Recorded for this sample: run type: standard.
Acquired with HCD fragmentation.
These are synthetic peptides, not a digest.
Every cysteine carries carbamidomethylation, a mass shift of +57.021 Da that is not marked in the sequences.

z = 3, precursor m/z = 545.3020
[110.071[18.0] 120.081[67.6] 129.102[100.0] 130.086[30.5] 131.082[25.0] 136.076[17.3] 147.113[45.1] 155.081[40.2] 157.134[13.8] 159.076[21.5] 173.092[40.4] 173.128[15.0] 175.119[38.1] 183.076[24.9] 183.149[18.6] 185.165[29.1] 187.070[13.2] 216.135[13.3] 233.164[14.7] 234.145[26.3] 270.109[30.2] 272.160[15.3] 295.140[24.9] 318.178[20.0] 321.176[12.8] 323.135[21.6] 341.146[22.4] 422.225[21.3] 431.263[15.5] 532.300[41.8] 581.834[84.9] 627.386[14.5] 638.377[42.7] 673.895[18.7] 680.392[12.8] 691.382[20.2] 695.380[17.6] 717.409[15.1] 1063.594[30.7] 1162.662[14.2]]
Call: EASALVCIRLVTSSK, 99%
Modified residues: only the fixed ones; Elemental formula: C69H124N20O23S; Neutral mass: 1632.884 Da; Residues whose order the peaks leave open: E1-A2, C7-V11
Marked peaks: 129.102 y1-H2O | 130.086 y1-NH3 | 131.082 internal AS-CO | 147.113 y1 | 159.076 internal AS | 173.092 a2 | 183.076 b2-H2O | 216.135 y2-H2O | 234.145 y2 | 270.109 b3-H2O | 272.160 internal SAL | 321.176 y3 | 341.146 b4-H2O | 422.225 y4 | 532.300 y9(2+) | 581.834 y10(2+) | 638.377 y11(2+) | 673.895 y12(2+) | 717.409 y13(2+) | 1063.594 y9 | 1162.662 y10